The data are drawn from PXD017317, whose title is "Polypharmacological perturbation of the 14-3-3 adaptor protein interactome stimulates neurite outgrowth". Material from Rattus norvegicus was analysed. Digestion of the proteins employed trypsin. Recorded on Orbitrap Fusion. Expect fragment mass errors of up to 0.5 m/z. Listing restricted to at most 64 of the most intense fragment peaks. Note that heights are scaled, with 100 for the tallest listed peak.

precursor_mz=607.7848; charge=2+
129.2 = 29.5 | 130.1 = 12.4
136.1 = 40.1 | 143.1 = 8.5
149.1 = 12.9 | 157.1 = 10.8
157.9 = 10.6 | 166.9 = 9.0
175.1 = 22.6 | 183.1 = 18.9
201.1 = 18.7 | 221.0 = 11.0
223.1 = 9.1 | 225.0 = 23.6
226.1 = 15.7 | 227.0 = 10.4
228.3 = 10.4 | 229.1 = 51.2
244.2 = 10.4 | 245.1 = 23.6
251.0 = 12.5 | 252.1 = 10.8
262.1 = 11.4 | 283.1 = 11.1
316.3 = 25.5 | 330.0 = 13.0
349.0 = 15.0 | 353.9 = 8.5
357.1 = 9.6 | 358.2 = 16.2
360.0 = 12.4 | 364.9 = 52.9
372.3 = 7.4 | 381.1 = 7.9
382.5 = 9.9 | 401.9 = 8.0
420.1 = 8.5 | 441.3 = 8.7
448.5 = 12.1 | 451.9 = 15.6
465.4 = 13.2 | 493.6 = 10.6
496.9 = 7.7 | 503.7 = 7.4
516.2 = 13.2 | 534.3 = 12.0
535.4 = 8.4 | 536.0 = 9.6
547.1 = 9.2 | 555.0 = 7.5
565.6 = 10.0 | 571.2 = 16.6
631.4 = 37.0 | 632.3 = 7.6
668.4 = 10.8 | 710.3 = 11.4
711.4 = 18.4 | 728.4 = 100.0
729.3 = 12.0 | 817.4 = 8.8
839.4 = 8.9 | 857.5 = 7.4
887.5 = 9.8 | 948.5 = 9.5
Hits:
  LDEEPPGQSSR (confidence 0.99)
Modified residues: none
Precursor error: -2.0 ppm
Matched intensity: 45%
Protein match: non-specific serine/threonine protein kinase (Mast2, A0A8I5ZMP0)
Peak labels:
- 175.1: y1
- 262.1: y2
- 534.3: y5
- 631.4: y6
- 316.3: y6^2
- 728.4: y7
- 364.9: y7^2
- 857.5: y8
- 229.1: b2
- 358.2: b3
- 157.1: y1-H2O
- 244.2: y2-H2O
- 245.1: y2-NH3
- 516.2: y5-H2O
- 839.4: y8-H2O
- 201.1: a2
- 710.3: a7 or y7-H2O
- 632.3: y6 iso1
- 729.3: y7 iso1